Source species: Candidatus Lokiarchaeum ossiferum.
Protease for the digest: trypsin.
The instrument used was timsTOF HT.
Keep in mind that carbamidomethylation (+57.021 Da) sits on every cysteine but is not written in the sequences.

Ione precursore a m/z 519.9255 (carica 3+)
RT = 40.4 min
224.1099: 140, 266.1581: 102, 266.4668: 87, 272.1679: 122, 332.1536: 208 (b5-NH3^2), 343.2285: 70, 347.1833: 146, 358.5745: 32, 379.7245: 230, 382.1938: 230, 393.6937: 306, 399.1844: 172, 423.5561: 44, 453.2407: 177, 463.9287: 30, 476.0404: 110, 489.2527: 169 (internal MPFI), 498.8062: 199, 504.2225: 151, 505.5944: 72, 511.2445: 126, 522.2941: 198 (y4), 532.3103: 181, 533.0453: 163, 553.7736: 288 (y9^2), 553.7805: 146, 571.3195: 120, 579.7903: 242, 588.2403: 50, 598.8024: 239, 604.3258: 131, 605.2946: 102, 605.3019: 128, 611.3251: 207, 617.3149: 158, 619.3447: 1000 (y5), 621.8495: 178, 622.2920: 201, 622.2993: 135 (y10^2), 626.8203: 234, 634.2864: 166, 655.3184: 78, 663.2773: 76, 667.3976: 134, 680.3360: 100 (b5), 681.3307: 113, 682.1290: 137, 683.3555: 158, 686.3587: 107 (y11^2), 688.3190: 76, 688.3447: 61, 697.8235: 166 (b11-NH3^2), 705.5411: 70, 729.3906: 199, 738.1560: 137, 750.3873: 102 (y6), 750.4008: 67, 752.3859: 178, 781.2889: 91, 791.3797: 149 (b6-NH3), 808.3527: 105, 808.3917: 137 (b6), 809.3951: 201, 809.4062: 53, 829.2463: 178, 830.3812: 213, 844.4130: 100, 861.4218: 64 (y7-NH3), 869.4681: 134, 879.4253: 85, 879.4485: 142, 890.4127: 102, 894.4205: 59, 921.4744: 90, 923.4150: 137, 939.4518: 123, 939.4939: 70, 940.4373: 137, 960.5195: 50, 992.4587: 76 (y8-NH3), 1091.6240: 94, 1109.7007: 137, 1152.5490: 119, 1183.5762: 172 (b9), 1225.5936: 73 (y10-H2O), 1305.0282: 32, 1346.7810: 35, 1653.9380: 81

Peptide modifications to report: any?
No modifications to list.

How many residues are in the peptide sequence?
Peptide length = 12 residues.

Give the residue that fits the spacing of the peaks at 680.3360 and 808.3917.
Peak-to-peak difference 128.0557; matches glutamine (Q), residue mass 128.0586.

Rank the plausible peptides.
WKHPMQMPFIDK
Reliability: 99%

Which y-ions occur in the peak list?
y4, y5, y6, y9, y10 and y11.

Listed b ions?
b5, b6 and b9.